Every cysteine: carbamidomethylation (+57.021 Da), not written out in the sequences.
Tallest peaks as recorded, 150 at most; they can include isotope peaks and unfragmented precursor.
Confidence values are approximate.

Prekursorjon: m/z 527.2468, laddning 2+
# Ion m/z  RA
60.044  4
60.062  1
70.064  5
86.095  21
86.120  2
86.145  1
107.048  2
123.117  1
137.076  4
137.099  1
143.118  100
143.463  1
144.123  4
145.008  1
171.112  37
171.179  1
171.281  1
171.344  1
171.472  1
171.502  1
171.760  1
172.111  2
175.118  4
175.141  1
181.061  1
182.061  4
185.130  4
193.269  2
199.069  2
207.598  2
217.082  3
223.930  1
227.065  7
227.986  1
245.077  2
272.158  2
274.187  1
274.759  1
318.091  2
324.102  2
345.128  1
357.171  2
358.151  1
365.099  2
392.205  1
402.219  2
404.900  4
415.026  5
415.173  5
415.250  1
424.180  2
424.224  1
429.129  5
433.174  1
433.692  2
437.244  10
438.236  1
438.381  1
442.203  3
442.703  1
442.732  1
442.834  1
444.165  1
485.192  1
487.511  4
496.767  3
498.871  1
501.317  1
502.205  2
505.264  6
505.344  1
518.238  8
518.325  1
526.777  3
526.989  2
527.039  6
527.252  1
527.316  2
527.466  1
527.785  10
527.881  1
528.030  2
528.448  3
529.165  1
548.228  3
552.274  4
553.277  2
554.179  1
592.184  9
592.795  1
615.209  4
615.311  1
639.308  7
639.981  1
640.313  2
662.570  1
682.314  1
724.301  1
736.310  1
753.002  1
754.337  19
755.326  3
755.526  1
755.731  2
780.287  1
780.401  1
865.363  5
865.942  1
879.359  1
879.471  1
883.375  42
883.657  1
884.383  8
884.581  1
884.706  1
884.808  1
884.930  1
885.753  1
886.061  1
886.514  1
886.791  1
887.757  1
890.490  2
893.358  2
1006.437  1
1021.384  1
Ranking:
1. GIEDSDYVR [99%]
Elemental formula: C44H68N12O18 | Theoretical neutral mass: 1052.4775 Da | Mass error: +1.5 ppm | Share of listed intensity explained: 64% | Bond coverage: 7 of 8 | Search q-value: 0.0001 | Measured neutral mass: 1052.479 Da | Residues whose order the peaks leave open: G1-I2
Identified fragments:
- 60.044: immonium S
- 86.095: immonium L/I
- 143.118: a2
- 171.112: b2
- 175.118: y1
- 217.082: internal-ED-CO
- 227.065: internal-ED-H2O
- 245.077: internal-ED
- 272.158: a3
- 274.187: y2
- 318.091: internal-DSD
- 415.173: b4
- 437.244: y3
- 502.205: b5
- 518.238: p-H2O^2
- 552.274: y4
- 553.277: y4 M+1
- 639.308: y5
- 640.313: y5 M+1
- 736.310: y6-H2O
- 754.337: y6
- 780.287: b7
- 865.363: y7-H2O
- 879.359: b8
- 883.375: y7
- 884.383: y7 M+1

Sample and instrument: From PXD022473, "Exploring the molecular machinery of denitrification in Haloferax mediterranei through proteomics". Species: Haloferax mediterranei ATCC 33500. Sample details: strain: R-4 (ATCC 33500); material: membrane fraction (detergent micelles); genotype: wild type; treatment: anaerobic with 50 mM nitrate (denitrifying); time: 6 days anaerobic incubation; medium: 20% salt water with 0.5% yeast extract; extract: Triton X-100 solubilised membrane proteins; method: reversed-phase peptide LC, positive ESI QTOF, Auto MS/MS. The enzyme used for digestion was trypsin. Precursor fragmentation: CID.